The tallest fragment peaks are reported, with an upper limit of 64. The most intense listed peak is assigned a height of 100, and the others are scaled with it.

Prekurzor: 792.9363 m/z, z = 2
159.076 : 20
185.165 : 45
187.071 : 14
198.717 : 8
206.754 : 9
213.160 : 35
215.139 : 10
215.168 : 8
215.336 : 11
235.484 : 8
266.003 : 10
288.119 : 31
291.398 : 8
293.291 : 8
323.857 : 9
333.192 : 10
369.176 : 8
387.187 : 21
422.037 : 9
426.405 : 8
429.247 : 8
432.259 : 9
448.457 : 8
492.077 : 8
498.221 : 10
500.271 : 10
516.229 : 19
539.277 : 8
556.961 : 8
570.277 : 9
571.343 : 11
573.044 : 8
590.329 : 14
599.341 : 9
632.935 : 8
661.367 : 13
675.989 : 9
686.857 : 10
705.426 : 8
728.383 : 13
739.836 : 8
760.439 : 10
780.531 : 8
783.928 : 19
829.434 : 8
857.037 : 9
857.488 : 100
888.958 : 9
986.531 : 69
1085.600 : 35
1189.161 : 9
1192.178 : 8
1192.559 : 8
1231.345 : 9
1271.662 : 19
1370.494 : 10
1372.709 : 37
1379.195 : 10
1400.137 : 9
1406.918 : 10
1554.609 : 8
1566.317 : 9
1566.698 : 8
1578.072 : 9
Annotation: y2 +WK = 333.19, y3 +V = 432.26, y5 +GT = 590.33, y6 +A = 661.37, y7 +V = 760.44, y8 +P = 857.49, y8^2+ = 429.25, y9 +E = 986.53, y10 +V = 1085.60, y12 +GE = 1271.66, y13 +T = 1372.71, y13^2+ = 686.86, b2 +VL = 213.16, b5 +TGE = 500.27, b6 +V = 599.34, b7 +E = 728.38, a2 = 185.17, a6 = 571.34, precursor-H2O^2+ = 783.93, internal TG = 159.08, internal GE = 187.07, internal LT = 215.14, internal TGE = 288.12, internal TGEV = 387.19
Leading candidate: VLTGEVEPVAGTVWK
Confidence in the match: 99%
Mods: none; Error: +1.3 ppm; Matched intensity: 61%; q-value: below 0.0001; From protein: Elongation factor 3 (CHLRE_04g222700v5, A8ISZ1); Location: 734-748; Organism: Chlamydomonas reinhardtii; Stretches of unproven order: V1-L2, G4-E5, G11-T12, W14-K15

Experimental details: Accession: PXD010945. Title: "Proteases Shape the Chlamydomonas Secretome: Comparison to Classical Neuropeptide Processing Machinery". The specimen is from Chlamydomonas reinhardtii. The sample: material: soluble secretome of mating gametes; extract: SDS-PAGE gel slice, tryptic digest. Cleavage enzyme: trypsin. Instrument = Orbitrap Fusion.